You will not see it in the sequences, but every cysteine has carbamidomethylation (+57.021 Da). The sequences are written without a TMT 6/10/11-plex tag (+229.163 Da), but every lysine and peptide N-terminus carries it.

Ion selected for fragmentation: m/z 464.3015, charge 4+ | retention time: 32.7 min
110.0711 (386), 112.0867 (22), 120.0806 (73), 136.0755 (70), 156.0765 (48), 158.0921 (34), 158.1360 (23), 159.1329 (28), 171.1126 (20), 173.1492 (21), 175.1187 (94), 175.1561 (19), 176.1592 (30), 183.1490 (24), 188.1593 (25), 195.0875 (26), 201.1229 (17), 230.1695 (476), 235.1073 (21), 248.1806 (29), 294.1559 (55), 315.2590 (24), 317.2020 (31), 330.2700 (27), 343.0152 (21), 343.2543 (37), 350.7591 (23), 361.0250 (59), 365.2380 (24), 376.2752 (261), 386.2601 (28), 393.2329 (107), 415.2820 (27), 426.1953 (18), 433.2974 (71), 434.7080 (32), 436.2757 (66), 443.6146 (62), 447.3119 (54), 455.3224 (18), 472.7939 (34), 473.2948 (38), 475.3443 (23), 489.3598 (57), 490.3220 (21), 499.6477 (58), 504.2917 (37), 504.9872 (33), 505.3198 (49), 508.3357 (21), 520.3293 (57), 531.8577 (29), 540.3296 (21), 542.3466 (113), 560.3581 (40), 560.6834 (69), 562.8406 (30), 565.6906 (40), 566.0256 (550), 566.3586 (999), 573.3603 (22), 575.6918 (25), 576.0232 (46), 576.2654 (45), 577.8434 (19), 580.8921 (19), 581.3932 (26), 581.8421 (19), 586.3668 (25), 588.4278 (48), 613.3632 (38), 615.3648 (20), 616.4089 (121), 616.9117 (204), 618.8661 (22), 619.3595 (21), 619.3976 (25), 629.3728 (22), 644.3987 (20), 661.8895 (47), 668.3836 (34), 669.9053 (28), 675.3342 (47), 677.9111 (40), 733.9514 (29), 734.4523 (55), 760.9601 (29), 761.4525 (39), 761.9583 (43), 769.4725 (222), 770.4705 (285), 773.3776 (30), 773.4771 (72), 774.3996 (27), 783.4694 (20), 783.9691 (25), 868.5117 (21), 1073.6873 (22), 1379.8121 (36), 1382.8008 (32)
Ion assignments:
y(1)	376.2752
y(2)	505.3198
y(3)	668.3836
y(5)++	577.8434
b(1)	343.2543
b(2)++	350.7591
b(3)++	415.2820
a(1)	315.2590
Y immonium	136.0755
intact tag	230.1695
Proposed sequence: LKEKYEK (probable)
Molecular formula: C75[13C]16H152N14[15N]4O21
Monoisotopic mass: 1853.1798 Da
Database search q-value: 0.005
Neutral mass: 1853.177 Da
Residues the ladder does not order: none

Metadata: Source organism: Mus musculus. Conditions of this sample: strain: C57BL/6N; sex: male and female mixed in TMT set. The peptides result from digestion with trypsin. MS2 spectra: HCD, acquired on Orbitrap Exploris 240.